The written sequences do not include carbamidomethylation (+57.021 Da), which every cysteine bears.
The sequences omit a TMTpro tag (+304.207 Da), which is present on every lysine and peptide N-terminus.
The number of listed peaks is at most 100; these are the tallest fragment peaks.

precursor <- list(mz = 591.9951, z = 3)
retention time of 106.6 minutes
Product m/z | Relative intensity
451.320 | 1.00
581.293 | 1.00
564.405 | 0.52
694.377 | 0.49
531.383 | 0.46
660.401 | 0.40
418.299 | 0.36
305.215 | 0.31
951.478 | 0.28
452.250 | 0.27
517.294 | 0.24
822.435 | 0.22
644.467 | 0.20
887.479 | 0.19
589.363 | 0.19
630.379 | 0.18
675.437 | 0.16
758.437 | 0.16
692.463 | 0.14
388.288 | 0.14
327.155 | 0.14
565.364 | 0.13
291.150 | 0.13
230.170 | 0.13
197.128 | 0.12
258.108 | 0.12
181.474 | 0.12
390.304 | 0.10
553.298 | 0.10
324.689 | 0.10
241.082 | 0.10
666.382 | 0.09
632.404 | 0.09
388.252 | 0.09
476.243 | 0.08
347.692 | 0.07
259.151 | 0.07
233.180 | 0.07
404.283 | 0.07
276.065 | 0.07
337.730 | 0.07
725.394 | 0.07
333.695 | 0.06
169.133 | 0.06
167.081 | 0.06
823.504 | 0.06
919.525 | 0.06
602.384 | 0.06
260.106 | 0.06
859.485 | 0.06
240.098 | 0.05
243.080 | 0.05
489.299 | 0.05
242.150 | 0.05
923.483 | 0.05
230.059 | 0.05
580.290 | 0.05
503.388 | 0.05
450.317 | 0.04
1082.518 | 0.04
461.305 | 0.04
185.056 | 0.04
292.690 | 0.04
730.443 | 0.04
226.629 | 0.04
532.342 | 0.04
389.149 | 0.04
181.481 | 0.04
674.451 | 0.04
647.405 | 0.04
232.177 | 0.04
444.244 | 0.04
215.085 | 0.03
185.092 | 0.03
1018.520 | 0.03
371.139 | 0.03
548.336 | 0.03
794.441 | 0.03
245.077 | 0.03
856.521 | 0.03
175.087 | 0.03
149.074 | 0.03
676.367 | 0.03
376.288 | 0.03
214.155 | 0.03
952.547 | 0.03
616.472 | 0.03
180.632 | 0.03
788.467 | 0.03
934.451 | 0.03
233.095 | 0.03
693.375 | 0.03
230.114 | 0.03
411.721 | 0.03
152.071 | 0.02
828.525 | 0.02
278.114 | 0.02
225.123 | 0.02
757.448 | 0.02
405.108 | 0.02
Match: M[+15.9949]EIQEMQLK (65%); alternatively M[+15.9949]ELQEMQLK (35%)
Leucine and isoleucine cannot be told apart here.
Labelled peaks for the leading candidate: cleaved tag (305.215); internal-QEM-H2O (371.139); internal-QEM (389.149); y1 (451.320); b1 (452.250); b2-CH4SO (517.294); a2 (553.298); y2 (564.405); b2 (581.293); b3-CH4SO (630.379); a3 (666.382); y3-H2O (674.451); y3-NH3 (675.437); b3-H2O (676.367); y3 (692.463); b3 (694.377); b4-CH4SO (758.437); a4 (794.441); b4 (822.435); y4 (823.504); b5-CH4SO (887.479); a5 (923.483); b5-NH3 (934.451); b5 (951.478); y5 (952.547); b6-CH4SO (1018.520); b6 (1082.518)

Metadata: The study covers Homo sapiens and Mus musculus. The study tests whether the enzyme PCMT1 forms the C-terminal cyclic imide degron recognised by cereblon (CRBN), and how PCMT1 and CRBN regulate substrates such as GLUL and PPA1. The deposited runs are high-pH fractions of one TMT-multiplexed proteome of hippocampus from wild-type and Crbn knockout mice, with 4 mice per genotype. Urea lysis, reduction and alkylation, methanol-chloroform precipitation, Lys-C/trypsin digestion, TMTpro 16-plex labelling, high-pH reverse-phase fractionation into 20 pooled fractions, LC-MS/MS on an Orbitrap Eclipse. Experimental condition: run type: fraction series; material: hippocampus; tmt channels: wild type and Crbn knockout mice (4 each); fraction: 10. The digestion used trypsin. Instrument: Orbitrap Eclipse; fragmentation: HCD.